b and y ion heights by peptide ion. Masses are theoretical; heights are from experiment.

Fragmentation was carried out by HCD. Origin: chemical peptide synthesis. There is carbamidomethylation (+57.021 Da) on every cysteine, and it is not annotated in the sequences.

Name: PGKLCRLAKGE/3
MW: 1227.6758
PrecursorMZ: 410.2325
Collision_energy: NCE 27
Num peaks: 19
148.060 13 y1+
155.081 4 b2+
205.082 6 y2+
283.176 3 b3+
333.177 4 y3+
356.700 2 b6++
413.242 1 b7++
417.219 3 y7++
448.760 3 b8++
473.761 18 y8++
512.808 6 b9++
517.298 2 y5+
537.808 21 y9++
541.319 9 b10++
566.319 100 y10++
673.399 2 y6+
833.430 4 y7+
896.513 2 b8+
946.514 6 y8+

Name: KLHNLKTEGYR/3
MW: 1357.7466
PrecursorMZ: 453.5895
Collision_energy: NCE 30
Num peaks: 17
175.119 11 y1+
242.186 10 b2+
247.148 4 b4++
313.151 11 y5++
367.737 25 b6++
377.198 12 y6++
395.204 33 y3+
490.762 22 y8++
493.288 9 b4+
524.246 34 y4+
559.291 100 y9++
606.372 16 b5+
615.833 64 y10++
625.294 91 y5+
753.389 21 y6+
866.473 15 y7+
980.516 25 y8+

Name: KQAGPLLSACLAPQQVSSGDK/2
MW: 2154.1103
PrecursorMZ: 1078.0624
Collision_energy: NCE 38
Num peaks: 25
147.113 11 y1+
257.161 7 b2+
262.140 9 y2+
319.161 17 y3+
328.198 11 b3+
385.219 6 b4+
406.193 22 y4+
493.225 56 y5+
592.294 27 y6+
595.356 8 b6+
708.440 12 b7+
720.352 16 y7+
795.472 4 b8+
848.411 5 y8+
866.509 5 b9+
945.464 100 y9+
1016.501 24 y10+
1026.540 6 b10+
1129.585 6 y11+
1139.624 5 b11+
1210.661 18 b12+
1289.615 7 y12+
1360.653 5 y13+
1447.685 9 y14+
1560.769 3 y15+

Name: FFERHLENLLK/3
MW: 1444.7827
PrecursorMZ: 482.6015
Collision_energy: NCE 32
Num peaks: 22
147.113 30 y1+
260.197 11 y2+
295.144 4 b2+
359.177 6 b5++
373.281 2 y3+
415.719 6 b6++
433.758 2 y7++
480.240 21 b7++
487.324 6 y4+
511.809 5 y8++
537.262 100 b8++
576.330 28 y9++
593.804 22 b9++
616.366 8 y5+
649.864 45 y10++
717.347 13 b5+
729.451 4 y6+
830.431 3 b6+
866.509 2 y7+
959.473 3 b7+
1073.516 7 b8+
1186.600 2 b9+

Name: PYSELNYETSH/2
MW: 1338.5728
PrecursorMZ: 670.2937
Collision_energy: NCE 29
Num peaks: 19
156.077 24 y1+
243.109 13 y2+
261.123 37 b2+
344.156 16 y3+
348.155 13 b3+
473.199 12 y4+
477.198 13 b4+
590.282 8 b5+
621.767 2 y10++
636.262 16 y5+
704.325 2 b6+
750.305 26 y6+
863.389 25 y7+
867.388 2 b7+
992.432 14 y8+
996.431 2 b8+
1079.464 100 y9+
1184.511 1 b10+
1242.527 33 y10+

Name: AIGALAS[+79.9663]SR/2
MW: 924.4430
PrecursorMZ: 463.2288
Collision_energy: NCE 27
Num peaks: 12
175.119 5 y1+
185.128 36 b2+
242.150 33 b3+
307.139 4 y5++
313.187 22 b4+
426.271 3 b5+
427.710 3 y8++
429.149 4 y3+
500.186 24 y4+
613.271 24 y5+
684.308 8 y6+
741.329 100 y7+

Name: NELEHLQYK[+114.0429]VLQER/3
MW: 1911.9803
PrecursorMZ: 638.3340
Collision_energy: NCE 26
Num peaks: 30
175.119 5 y1+
244.093 32 b2+
304.162 10 y2+
322.690 2 y5++
357.177 10 b3+
432.220 29 y3+
432.714 4 b7++
443.759 12 y6++
486.219 2 b4+
514.246 2 b8++
525.291 19 y7++
545.304 63 y4+
623.278 4 b5+
635.315 19 b9++
644.373 70 y5+
645.862 5 y9++
684.849 11 b10++
714.391 27 y10++
736.362 10 b6+
741.391 7 b11++
778.913 33 y11++
805.420 2 b12++
835.455 100 y12++
864.421 21 b7+
886.510 14 y6+
899.976 18 y13++
1027.484 21 b8+
1049.574 11 y7+
1177.632 6 y8+
1290.716 3 y9+

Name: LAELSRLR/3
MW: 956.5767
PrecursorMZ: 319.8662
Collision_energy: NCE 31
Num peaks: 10
175.119 19 y1+
185.128 2 b2+
266.172 1 y4++
288.203 5 y2+
322.714 24 y5++
387.235 28 y6++
422.754 100 y7++
531.336 2 y4+
644.420 2 y5+
670.388 1 b6+